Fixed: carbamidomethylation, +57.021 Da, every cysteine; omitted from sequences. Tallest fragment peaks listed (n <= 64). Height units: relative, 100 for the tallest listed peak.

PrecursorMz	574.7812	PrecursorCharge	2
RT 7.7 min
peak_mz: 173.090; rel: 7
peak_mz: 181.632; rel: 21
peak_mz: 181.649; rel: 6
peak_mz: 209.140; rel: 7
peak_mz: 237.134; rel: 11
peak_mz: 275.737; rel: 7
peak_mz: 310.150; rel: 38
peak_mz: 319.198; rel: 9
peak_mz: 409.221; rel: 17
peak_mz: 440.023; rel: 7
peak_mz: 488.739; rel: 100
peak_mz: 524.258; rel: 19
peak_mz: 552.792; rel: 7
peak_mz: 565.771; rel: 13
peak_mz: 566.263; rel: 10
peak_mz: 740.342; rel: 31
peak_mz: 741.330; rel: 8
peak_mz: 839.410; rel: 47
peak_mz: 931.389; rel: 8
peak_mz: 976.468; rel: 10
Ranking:
* TAHVEYETAK | 0.99
Chemical formula: C50H77N13O18 | Calculated mass: 1147.5510 Da | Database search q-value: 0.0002 | Order taken from the database: E5-E7, T8-K10
Fragment assignments:
y3+	319.20
y6+	740.34
y7+	839.41
y8+	976.47
y8++	488.74
y9++	524.26
b2+	173.09
b3+	310.15
b4+	409.22
parent-H2O++	565.77
parent-NH3++	566.26
internal HV-CO	209.14
internal HV	237.13

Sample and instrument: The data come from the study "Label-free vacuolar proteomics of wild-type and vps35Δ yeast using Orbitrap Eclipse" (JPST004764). Sample source (organism): Saccharomyces cerevisiae. The sample: strain: BY4741; material: isolated vacuoles; genotype: wild type; time: stationary phase. The peptides result from digestion with trypsin. For these measurements the instrument was Orbitrap Eclipse and fragmentation was done by HCD.